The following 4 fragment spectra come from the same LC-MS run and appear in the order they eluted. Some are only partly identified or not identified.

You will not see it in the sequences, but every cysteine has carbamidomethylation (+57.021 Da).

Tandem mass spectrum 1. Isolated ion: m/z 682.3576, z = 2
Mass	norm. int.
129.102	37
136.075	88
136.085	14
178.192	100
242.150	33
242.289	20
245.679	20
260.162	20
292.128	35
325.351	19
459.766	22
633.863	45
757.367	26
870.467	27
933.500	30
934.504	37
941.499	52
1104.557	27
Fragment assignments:
  260.162 y2
  757.367 b7
  870.467 b8
  941.499 b9
  1104.557 b10
  242.150 y2-H2O
  136.075 imm(Y)
Best candidate: KLEAAEDIAYQL [probable]
PTMs: none
Monoisotopic mass: 1362.7031 Da
Precursor mass error: -1.8 ppm
Species: Homo sapiens
Observed mass: 1362.701 Da

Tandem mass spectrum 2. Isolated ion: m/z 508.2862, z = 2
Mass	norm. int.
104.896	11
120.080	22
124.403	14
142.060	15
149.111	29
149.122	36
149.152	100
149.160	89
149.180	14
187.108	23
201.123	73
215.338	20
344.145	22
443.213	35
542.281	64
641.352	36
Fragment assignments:
  344.145 b3
  443.213 b4
  542.281 b5
  641.352 b6
  201.123 a2
Best candidate: DLDVVVVSVA [likely]
Observed mass: 1014.558 Da

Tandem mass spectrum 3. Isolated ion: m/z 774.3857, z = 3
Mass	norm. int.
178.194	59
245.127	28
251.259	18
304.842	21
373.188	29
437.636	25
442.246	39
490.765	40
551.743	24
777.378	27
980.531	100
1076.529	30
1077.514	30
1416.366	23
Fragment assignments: -
Best candidate: no reliable match
Observed mass: 2320.135 Da

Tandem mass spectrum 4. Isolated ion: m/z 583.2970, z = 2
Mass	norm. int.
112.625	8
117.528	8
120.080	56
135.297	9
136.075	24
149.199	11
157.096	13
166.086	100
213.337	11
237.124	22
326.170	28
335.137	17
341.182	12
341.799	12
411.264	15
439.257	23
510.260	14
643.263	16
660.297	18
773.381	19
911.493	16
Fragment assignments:
  166.086 y1
  237.124 y2
  335.137 b3
  660.297 b6
  773.381 b7
  157.096 internal VG
  326.170 internal PDL
  439.257 internal PDLI
  120.080 imm(F)
  136.075 imm(Y)
Best candidate: NGYPDLIVGAF [confident]
PTMs: none
Monoisotopic mass: 1164.5815 Da
Precursor mass error: -1.8 ppm
Species: Homo sapiens
Observed mass: 1164.579 Da

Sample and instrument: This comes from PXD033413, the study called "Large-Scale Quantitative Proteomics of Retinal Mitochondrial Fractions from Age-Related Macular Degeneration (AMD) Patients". Organism: Homo sapiens. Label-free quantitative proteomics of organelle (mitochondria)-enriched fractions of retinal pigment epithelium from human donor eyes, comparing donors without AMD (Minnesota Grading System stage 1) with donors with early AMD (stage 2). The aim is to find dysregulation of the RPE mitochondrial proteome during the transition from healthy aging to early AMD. The sample: material: retinal pigment epithelium, organelle-enriched fraction; clinical group: early AMD (Minnesota Grading System stage 2). Proteolysis: trypsin. Note that the instrument was Orbitrap Fusion Lumos.